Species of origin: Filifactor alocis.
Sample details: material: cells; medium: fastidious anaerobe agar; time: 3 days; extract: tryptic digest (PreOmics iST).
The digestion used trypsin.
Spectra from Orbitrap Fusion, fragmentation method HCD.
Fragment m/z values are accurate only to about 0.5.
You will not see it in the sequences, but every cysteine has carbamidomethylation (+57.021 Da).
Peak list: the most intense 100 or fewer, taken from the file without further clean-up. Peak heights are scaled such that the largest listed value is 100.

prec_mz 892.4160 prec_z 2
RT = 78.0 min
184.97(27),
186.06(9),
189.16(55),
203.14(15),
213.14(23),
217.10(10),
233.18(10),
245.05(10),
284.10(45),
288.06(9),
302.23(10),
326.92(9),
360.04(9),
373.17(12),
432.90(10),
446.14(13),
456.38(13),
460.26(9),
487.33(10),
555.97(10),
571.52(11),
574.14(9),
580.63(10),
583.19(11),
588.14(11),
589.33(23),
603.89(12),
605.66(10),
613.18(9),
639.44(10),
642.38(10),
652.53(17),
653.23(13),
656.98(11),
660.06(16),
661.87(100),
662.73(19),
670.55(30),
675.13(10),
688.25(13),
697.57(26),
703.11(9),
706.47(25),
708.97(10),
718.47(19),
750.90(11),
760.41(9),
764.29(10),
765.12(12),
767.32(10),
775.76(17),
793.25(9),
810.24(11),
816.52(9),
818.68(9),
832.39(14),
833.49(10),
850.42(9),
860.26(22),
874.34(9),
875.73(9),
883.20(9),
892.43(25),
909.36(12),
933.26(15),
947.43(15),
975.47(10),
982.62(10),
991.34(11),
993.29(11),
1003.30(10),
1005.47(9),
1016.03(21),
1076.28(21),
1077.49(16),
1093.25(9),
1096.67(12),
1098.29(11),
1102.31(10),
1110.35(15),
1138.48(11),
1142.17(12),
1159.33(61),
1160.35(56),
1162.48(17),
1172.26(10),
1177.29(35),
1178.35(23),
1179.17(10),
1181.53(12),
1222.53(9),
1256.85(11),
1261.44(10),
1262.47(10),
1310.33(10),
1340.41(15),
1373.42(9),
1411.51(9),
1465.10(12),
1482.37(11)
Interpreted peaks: 189.16 [y2], 203.14 [b2], 589.33 [b6], 718.47 [b7], 832.39 [b8], 947.43 [b9], 1076.28 [b10], 1177.29 [b11], 1340.41 [b12], 456.38 [b5-18], 284.10 [b3-18 or y3-18], 302.23 [b3 or y3], 373.17 [b4 or y4], 1411.51 [y13 or b13], 1178.35 [b11 isotope]
Peptide matches:
* TTVATDENDETYAAIVA	0.99
Mods: none
Theoretical neutral mass: 1782.8160 Da
Bond coverage: 9 of 16
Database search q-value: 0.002
Source protein: Sodium pump decarboxylase, gamma subunit (HMPREF0389_01466, D6GTM8)
Residues: 65-81
Observed mass: 1782.817 Da
Cleavage: one end was not made by the enzyme